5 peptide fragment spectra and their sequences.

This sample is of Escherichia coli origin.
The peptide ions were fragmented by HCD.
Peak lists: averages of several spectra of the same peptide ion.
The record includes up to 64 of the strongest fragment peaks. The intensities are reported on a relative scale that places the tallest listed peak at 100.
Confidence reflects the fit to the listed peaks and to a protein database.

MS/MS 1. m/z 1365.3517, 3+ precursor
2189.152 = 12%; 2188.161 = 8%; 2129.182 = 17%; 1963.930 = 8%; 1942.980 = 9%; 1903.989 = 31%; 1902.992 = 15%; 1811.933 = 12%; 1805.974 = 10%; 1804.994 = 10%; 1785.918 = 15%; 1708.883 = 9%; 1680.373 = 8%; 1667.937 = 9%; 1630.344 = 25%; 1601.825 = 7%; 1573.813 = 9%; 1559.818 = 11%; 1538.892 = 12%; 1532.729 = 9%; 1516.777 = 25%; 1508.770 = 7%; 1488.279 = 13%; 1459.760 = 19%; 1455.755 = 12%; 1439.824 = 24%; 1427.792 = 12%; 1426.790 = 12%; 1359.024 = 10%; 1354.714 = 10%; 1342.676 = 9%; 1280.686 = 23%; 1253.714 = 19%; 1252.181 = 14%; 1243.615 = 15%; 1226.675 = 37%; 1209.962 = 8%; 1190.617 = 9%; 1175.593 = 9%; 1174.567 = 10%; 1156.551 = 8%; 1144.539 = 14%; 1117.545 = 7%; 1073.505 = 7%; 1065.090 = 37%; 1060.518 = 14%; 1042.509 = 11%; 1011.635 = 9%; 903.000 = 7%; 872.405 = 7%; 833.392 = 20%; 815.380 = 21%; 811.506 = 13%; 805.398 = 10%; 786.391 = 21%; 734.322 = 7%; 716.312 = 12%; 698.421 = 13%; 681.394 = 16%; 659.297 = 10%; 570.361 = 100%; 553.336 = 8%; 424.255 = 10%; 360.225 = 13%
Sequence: FGGFGGPGGVGGLGGPGGFGPGGYPGGIHEVSVN(deam)Q(deam)SLLQPLNVK, probability 90%
Modified residues: deamidation on N34 and deamidation on Q35 | Monoisotopic mass: 4093.0334 Da
Peaks accounted for:
2189.152 = 12% [unassigned]; 2188.161 = 8% [unassigned]; 2129.182 = 17% [unassigned]; 1963.930 = 8% [b(24)]; 1942.980 = 9% [unassigned]; 1903.989 = 31% [unassigned]; 1902.992 = 15% [unassigned]; 1811.933 = 12% [unassigned]; 1805.974 = 10% [unassigned]; 1804.994 = 10% [unassigned]; 1785.918 = 15% [unassigned]; 1708.883 = 9% [unassigned]; 1680.373 = 8% [unassigned]; 1667.937 = 9% [unassigned]; 1630.344 = 25% [unassigned]; 1601.825 = 7% [unassigned]; 1573.813 = 9% [unassigned]; 1559.818 = 11% [unassigned]; 1538.892 = 12% [unassigned]; 1532.729 = 9% [b(19)]; 1516.777 = 25% [unassigned]; 1508.770 = 7% [y(31)-H2O^2]; 1488.279 = 13% [unassigned]; 1459.760 = 19% [unassigned]; 1455.755 = 12% [unassigned]; 1439.824 = 24% [unassigned]; 1427.792 = 12% [unassigned]; 1426.790 = 12% [unassigned]; 1359.024 = 10% [unassigned]; 1354.714 = 10% [unassigned]; 1342.676 = 9% [unassigned]; 1280.686 = 23% [unassigned]; 1253.714 = 19% [unassigned]; 1252.181 = 14% [unassigned]; 1243.615 = 15% [unassigned]; 1226.675 = 37% [unassigned]; 1209.962 = 8% [unassigned]; 1190.617 = 9% [unassigned]; 1175.593 = 9% [unassigned]; 1174.567 = 10% [b(15)]; 1156.551 = 8% [b(15)-H2O]; 1144.539 = 14% [unassigned]; 1117.545 = 7% [b(14)]; 1073.505 = 7% [unassigned]; 1065.090 = 37% [unassigned]; 1060.518 = 14% [b(13)]; 1042.509 = 11% [b(13)-H2O]; 1011.635 = 9% [y(9)]; 903.000 = 7% [unassigned]; 872.405 = 7% [b(11)-H2O]; 833.392 = 20% [b(10)]; 815.380 = 21% [b(10)-H2O]; 811.506 = 13% [y(7)]; 805.398 = 10% [a(10)]; 786.391 = 21% [unassigned]; 734.322 = 7% [b(9)]; 716.312 = 12% [b(9)-H2O]; 698.421 = 13% [y(6)]; 681.394 = 16% [y(6)-NH3]; 659.297 = 10% [b(8)-H2O]; 570.361 = 100% [y(5)]; 553.336 = 8% [y(5)-NH3]; 424.255 = 10% [internal PLNV]; 360.225 = 13% [y(3)]

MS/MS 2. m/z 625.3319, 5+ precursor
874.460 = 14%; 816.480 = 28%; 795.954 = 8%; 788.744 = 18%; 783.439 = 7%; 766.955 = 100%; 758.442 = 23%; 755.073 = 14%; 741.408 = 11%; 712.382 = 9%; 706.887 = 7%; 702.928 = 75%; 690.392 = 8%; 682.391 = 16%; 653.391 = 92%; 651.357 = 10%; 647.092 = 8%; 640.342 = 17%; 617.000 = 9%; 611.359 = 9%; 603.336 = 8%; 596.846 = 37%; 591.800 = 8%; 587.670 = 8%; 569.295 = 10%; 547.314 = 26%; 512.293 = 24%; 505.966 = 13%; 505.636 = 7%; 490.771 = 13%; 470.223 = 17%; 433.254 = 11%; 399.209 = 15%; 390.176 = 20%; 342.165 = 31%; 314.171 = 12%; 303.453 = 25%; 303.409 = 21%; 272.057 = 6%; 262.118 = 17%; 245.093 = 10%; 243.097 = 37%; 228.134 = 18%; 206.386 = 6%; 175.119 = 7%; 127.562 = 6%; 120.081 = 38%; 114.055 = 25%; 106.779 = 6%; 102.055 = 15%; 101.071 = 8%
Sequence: FNQIGSLTETLAAIKM(ox)AKDAGYTAVISHR, probability 90%
Modified residues: oxidation on M16 | Monoisotopic mass: 3121.6230 Da
Peaks accounted for:
874.460 = 14% [unassigned]; 816.480 = 28% [unassigned]; 795.954 = 8% [unassigned]; 788.744 = 18% [unassigned]; 783.439 = 7% [y(7)]; 766.955 = 100% [unassigned]; 758.442 = 23% [unassigned]; 755.073 = 14% [unassigned]; 741.408 = 11% [unassigned]; 712.382 = 9% [unassigned]; 706.887 = 7% [unassigned]; 702.928 = 75% [unassigned]; 690.392 = 8% [unassigned]; 682.391 = 16% [y(6)]; 653.391 = 92% [unassigned]; 651.357 = 10% [unassigned]; 647.092 = 8% [unassigned]; 640.342 = 17% [y(18)^3]; 617.000 = 9% [unassigned]; 611.359 = 9% [y(5)]; 603.336 = 8% [unassigned]; 596.846 = 37% [unassigned]; 591.800 = 8% [unassigned]; 587.670 = 8% [unassigned]; 569.295 = 10% [unassigned]; 547.314 = 26% [unassigned]; 512.293 = 24% [y(4)]; 505.966 = 13% [unassigned]; 505.636 = 7% [unassigned]; 490.771 = 13% [unassigned]; 470.223 = 17% [unassigned]; 433.254 = 11% [unassigned]; 399.209 = 15% [y(3)]; 390.176 = 20% [b(3)]; 342.165 = 31% [unassigned]; 314.171 = 12% [unassigned]; 303.453 = 25% [unassigned]; 303.409 = 21% [unassigned]; 272.057 = 6% [unassigned]; 262.118 = 17% [b(2)]; 245.093 = 10% [b(2)-NH3]; 243.097 = 37% [unassigned]; 228.134 = 18% [y(6)^3]; 206.386 = 6% [unassigned]; 175.119 = 7% [y(1)]; 127.562 = 6% [unassigned]; 120.081 = 38% [imm F]; 114.055 = 25% [unassigned]; 106.779 = 6% [unassigned]; 102.055 = 15% [imm E]; 101.071 = 8% [imm Q]

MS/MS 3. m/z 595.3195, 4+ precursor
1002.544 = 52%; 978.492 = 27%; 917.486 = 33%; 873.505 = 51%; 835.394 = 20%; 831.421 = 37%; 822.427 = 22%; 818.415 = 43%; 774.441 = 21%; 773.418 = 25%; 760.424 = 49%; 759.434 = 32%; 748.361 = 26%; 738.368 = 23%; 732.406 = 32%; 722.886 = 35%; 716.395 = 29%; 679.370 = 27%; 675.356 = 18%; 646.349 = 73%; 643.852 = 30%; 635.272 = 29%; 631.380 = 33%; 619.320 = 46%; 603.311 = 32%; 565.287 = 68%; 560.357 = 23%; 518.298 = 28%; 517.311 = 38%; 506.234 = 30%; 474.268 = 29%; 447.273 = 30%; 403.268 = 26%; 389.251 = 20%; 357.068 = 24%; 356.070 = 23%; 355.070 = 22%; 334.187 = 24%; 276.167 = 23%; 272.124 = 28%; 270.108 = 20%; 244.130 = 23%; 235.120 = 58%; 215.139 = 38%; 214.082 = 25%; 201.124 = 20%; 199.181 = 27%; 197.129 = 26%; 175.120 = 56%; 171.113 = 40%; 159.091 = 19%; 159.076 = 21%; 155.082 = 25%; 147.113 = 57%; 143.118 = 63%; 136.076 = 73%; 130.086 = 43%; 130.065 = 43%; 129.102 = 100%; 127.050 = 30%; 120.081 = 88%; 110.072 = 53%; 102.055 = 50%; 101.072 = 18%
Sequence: GDPHVLLTTSAGNIELELDKQK, probability 99%
Modified residues: none | Monoisotopic mass: 2377.2489 Da
Peaks accounted for:
1002.544 = 52% [y(8)]; 978.492 = 27% [unassigned]; 917.486 = 33% [unassigned]; 873.505 = 51% [y(7)]; 835.394 = 20% [unassigned]; 831.421 = 37% [unassigned]; 822.427 = 22% [unassigned]; 818.415 = 43% [unassigned]; 774.441 = 21% [unassigned]; 773.418 = 25% [y(14)^2]; 760.424 = 49% [y(6)]; 759.434 = 32% [unassigned]; 748.361 = 26% [unassigned]; 738.368 = 23% [unassigned]; 732.406 = 32% [b(7)]; 722.886 = 35% [y(13)^2]; 716.395 = 29% [unassigned]; 679.370 = 27% [y(12)^2]; 675.356 = 18% [unassigned]; 646.349 = 73% [unassigned]; 643.852 = 30% [y(11)^2]; 635.272 = 29% [unassigned]; 631.380 = 33% [y(5)]; 619.320 = 46% [b(6)]; 603.311 = 32% [unassigned]; 565.287 = 68% [unassigned]; 560.357 = 23% [internal PHVLL]; 518.298 = 28% [y(4)]; 517.311 = 38% [unassigned]; 506.234 = 30% [b(5)]; 474.268 = 29% [unassigned]; 447.273 = 30% [internal PHVL]; 403.268 = 26% [y(3)]; 389.251 = 20% [unassigned]; 357.068 = 24% [unassigned]; 356.070 = 23% [unassigned]; 355.070 = 22% [unassigned]; 334.187 = 24% [internal PHV]; 276.167 = 23% [unassigned]; 272.124 = 28% [unassigned]; 270.108 = 20% [b(3)]; 244.130 = 23% [unassigned]; 235.120 = 58% [unassigned]; 215.139 = 38% [unassigned]; 214.082 = 25% [unassigned]; 201.124 = 20% [unassigned]; 199.181 = 27% [unassigned]; 197.129 = 26% [unassigned]; 175.120 = 56% [unassigned]; 171.113 = 40% [unassigned]; 159.091 = 19% [unassigned]; 159.076 = 21% [unassigned]; 155.082 = 25% [unassigned]; 147.113 = 57% [y(1)]; 143.118 = 63% [unassigned]; 136.076 = 73% [unassigned]; 130.086 = 43% [y(1)-NH3]; 130.065 = 43% [unassigned]; 129.102 = 100% [y(1)-H2O]; 127.050 = 30% [unassigned]; 120.081 = 88% [unassigned]; 110.072 = 53% [imm H]; 102.055 = 50% [imm E]; 101.072 = 18% [imm Q]

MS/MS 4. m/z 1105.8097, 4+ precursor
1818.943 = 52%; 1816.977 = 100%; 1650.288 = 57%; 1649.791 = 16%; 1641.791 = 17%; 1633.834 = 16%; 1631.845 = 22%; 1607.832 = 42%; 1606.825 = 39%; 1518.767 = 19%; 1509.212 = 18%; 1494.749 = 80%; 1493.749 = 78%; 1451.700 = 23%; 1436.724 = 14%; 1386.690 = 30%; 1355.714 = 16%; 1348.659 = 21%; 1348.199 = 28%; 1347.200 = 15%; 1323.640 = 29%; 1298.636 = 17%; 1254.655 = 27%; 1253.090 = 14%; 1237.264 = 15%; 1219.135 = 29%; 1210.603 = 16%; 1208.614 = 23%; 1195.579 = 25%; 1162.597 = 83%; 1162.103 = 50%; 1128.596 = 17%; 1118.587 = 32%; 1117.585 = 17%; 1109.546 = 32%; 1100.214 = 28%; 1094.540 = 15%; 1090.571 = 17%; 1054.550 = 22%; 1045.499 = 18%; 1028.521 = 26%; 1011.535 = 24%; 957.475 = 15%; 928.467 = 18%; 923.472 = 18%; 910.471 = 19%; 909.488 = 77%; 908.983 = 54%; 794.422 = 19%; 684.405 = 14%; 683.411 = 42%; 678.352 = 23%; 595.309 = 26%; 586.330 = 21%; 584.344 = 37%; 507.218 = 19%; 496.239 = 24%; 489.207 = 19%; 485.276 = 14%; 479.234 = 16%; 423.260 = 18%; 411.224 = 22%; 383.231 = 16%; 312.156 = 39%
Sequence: GDKLAVVSTANQDSPLMGEAISGASGFPILGLDVWEHAYYLK, probability 90%
Modified residues: none | Monoisotopic mass: 4419.2097 Da
Peaks accounted for:
1818.943 = 52% [unassigned]; 1816.977 = 100% [y(15)]; 1650.288 = 57% [unassigned]; 1649.791 = 16% [unassigned]; 1641.791 = 17% [unassigned]; 1633.834 = 16% [unassigned]; 1631.845 = 22% [unassigned]; 1607.832 = 42% [y(13)+i]; 1606.825 = 39% [y(13)]; 1518.767 = 19% [unassigned]; 1509.212 = 18% [unassigned]; 1494.749 = 80% [y(12)+i]; 1493.749 = 78% [y(12)]; 1451.700 = 23% [unassigned]; 1436.724 = 14% [y(11)]; 1386.690 = 30% [b(14)]; 1355.714 = 16% [unassigned]; 1348.659 = 21% [unassigned]; 1348.199 = 28% [unassigned]; 1347.200 = 15% [y(25)^2]; 1323.640 = 29% [y(10)]; 1298.636 = 17% [unassigned]; 1254.655 = 27% [unassigned]; 1253.090 = 14% [unassigned]; 1237.264 = 15% [unassigned]; 1219.135 = 29% [unassigned]; 1210.603 = 16% [unassigned]; 1208.614 = 23% [y(9)]; 1195.579 = 25% [unassigned]; 1162.597 = 83% [y(21)^2+i]; 1162.103 = 50% [y(21)^2]; 1128.596 = 17% [unassigned]; 1118.587 = 32% [y(20)^2]; 1117.585 = 17% [unassigned]; 1109.546 = 32% [y(8)]; 1100.214 = 28% [unassigned]; 1094.540 = 15% [unassigned]; 1090.571 = 17% [unassigned]; 1054.550 = 22% [y(18)^2]; 1045.499 = 18% [unassigned]; 1028.521 = 26% [unassigned]; 1011.535 = 24% [unassigned]; 957.475 = 15% [b(19)^2]; 928.467 = 18% [unassigned]; 923.472 = 18% [y(7)]; 910.471 = 19% [unassigned]; 909.488 = 77% [y(15)^2+i]; 908.983 = 54% [y(15)^2]; 794.422 = 19% [y(6)]; 684.405 = 14% [b(7)+i]; 683.411 = 42% [b(7)]; 678.352 = 23% [unassigned]; 595.309 = 26% [unassigned]; 586.330 = 21% [y(4)]; 584.344 = 37% [b(6)]; 507.218 = 19% [unassigned]; 496.239 = 24% [unassigned]; 489.207 = 19% [unassigned]; 485.276 = 14% [b(5)]; 479.234 = 16% [unassigned]; 423.260 = 18% [y(3)]; 411.224 = 22% [unassigned]; 383.231 = 16% [unassigned]; 312.156 = 39% [unassigned]

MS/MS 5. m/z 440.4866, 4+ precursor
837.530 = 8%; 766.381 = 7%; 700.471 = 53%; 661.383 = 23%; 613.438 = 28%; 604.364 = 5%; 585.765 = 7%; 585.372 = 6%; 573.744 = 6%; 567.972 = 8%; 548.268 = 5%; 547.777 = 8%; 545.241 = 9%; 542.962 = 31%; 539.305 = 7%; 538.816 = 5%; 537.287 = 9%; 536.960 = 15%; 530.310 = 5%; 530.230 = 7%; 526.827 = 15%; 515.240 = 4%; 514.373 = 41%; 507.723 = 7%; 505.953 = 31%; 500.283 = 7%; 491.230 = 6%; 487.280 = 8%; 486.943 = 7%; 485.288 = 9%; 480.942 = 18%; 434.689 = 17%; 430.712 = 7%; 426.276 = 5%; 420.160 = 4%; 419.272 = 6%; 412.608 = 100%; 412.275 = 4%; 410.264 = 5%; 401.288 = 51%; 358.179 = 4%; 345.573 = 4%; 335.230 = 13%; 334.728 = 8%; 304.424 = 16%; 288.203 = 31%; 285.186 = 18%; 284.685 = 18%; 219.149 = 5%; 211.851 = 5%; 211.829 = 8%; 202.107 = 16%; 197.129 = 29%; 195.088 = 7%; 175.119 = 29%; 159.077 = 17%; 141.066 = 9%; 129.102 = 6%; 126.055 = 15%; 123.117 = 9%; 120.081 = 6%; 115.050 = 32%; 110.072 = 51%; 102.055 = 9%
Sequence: GGEGHNLQEHSVILIR, probability 99%
Modified residues: none | Monoisotopic mass: 1757.9173 Da
Peaks accounted for:
837.530 = 8% [y(7)]; 766.381 = 7% [unassigned]; 700.471 = 53% [y(6)]; 661.383 = 23% [y(11)^2]; 613.438 = 28% [y(5)]; 604.364 = 5% [y(10)^2]; 585.765 = 7% [unassigned]; 585.372 = 6% [unassigned]; 573.744 = 6% [b(11)^2]; 567.972 = 8% [y(15)^3]; 548.268 = 5% [unassigned]; 547.777 = 8% [unassigned]; 545.241 = 9% [unassigned]; 542.962 = 31% [unassigned]; 539.305 = 7% [y(9)-NH3^2]; 538.816 = 5% [y(9)-H2O^2]; 537.287 = 9% [unassigned]; 536.960 = 15% [unassigned]; 530.310 = 5% [unassigned]; 530.230 = 7% [b(10)^2]; 526.827 = 15% [unassigned]; 515.240 = 4% [unassigned]; 514.373 = 41% [y(4)]; 507.723 = 7% [unassigned]; 505.953 = 31% [y(13)^3]; 500.283 = 7% [unassigned]; 491.230 = 6% [unassigned]; 487.280 = 8% [y(12)^3+i]; 486.943 = 7% [y(12)^3]; 485.288 = 9% [unassigned]; 480.942 = 18% [unassigned]; 434.689 = 17% [unassigned]; 430.712 = 7% [unassigned]; 426.276 = 5% [unassigned]; 420.160 = 4% [b(5)-H2O]; 419.272 = 6% [y(7)^2]; 412.608 = 100% [unassigned]; 412.275 = 4% [unassigned]; 410.264 = 5% [y(7)-H2O^2]; 401.288 = 51% [y(3)]; 358.179 = 4% [unassigned]; 345.573 = 4% [unassigned]; 335.230 = 13% [unassigned]; 334.728 = 8% [unassigned]; 304.424 = 16% [unassigned]; 288.203 = 31% [y(2)]; 285.186 = 18% [unassigned]; 284.685 = 18% [unassigned]; 219.149 = 5% [unassigned]; 211.851 = 5% [unassigned]; 211.829 = 8% [unassigned]; 202.107 = 16% [unassigned]; 197.129 = 29% [unassigned]; 195.088 = 7% [internal GH]; 175.119 = 29% [y(1)]; 159.077 = 17% [unassigned]; 141.066 = 9% [unassigned]; 129.102 = 6% [unassigned]; 126.055 = 15% [unassigned]; 123.117 = 9% [unassigned]; 120.081 = 6% [unassigned]; 115.050 = 32% [b(2)]; 110.072 = 51% [imm H]; 102.055 = 9% [imm E]